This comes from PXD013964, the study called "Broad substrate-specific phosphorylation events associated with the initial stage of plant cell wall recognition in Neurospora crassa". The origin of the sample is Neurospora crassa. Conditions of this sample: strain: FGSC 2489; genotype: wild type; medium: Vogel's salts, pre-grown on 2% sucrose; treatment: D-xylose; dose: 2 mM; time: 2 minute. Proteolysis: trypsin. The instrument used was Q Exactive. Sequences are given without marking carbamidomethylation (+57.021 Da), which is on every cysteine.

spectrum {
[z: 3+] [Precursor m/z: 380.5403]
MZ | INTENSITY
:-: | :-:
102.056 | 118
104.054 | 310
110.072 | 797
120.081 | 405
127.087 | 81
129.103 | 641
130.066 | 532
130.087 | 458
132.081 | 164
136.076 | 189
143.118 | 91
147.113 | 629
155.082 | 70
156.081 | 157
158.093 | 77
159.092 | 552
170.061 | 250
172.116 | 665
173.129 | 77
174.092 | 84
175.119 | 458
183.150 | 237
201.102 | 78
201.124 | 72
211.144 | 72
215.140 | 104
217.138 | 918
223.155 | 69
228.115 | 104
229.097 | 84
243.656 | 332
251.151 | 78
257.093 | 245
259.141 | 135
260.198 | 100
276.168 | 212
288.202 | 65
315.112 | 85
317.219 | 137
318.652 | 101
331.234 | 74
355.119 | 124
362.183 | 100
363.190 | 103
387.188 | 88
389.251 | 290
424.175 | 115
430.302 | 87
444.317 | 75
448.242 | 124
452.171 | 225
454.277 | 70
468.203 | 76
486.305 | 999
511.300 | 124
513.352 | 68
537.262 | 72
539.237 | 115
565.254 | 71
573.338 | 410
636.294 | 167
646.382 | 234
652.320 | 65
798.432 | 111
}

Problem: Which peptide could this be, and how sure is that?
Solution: {"MIPGCHIAIK": "99%"}

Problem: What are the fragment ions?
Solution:
104.054 → Imm-M
110.072 → Imm-H
129.103 → y1-H2O
130.087 → y1-NH3
147.113 → y1
217.138 → a2
260.198 → y2
315.112 → int PGC
331.234 → y3
355.119 → int GCH
444.317 → y4
448.242 → y8²⁺
452.171 → int PGCH
468.203 → int GCHI
565.254 → int PGCHI
636.294 → int PGCHIA
798.432 → y7

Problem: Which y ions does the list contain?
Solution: y1, y2, y3, y4, y7 and y8.

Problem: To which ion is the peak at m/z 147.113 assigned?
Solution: What appears at m/z 147.113 is y1, namely the last residue (K), charge 1+.

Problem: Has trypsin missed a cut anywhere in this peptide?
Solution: No missed sites.

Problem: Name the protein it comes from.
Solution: Large ribosomal subunit protein uL5m (mrpl7, Q1K6P0), residues 320 to 329.